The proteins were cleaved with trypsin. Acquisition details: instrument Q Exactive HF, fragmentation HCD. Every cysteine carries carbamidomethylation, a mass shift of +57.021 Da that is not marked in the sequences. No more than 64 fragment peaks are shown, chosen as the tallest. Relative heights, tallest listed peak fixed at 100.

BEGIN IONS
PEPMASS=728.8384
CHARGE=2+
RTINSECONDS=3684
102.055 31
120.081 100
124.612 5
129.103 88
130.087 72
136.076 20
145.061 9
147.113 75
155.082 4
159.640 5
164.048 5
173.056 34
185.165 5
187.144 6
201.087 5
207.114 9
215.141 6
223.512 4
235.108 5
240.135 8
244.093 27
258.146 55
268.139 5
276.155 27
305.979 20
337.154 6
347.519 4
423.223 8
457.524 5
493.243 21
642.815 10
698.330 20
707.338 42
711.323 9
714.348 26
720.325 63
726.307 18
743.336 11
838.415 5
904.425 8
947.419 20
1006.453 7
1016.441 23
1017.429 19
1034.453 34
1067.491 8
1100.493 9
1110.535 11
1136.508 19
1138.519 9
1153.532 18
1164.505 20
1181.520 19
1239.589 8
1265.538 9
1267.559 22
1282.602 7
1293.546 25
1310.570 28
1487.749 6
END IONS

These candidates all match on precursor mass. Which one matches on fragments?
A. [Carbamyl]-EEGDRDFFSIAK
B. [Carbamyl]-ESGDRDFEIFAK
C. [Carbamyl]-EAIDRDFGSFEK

[Carbamyl]-EAIDRDFGSFEK, labeled C. b and y ion matches: 4 for A, 4 for B and 14 for C.

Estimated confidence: good, 90%
Assigned peaks: 102.055 Imm-E, 120.081 Imm-F, 129.103 y1-H2O, 130.087 y1-NH3, 145.061 a1, 147.113 y1, 173.056 b1, 207.114 int. SF-CO, 235.108 int. SF, 244.093 b2, 258.146 y2-H2O, 276.155 y2, 423.223 y3, 493.243 y8++, 642.815 y11++, 714.348 y6, 720.325 precursor-NH3++, 726.307 b6-NH3, 743.336 b6, 947.419 b8, 1006.453 a9, 1016.441 b9-H2O, 1017.429 b9-NH3, 1034.453 b9, 1100.493 y9, 1153.532 a10, 1164.505 b10-NH3, 1181.520 b10, 1293.546 b11-NH3, 1310.570 b11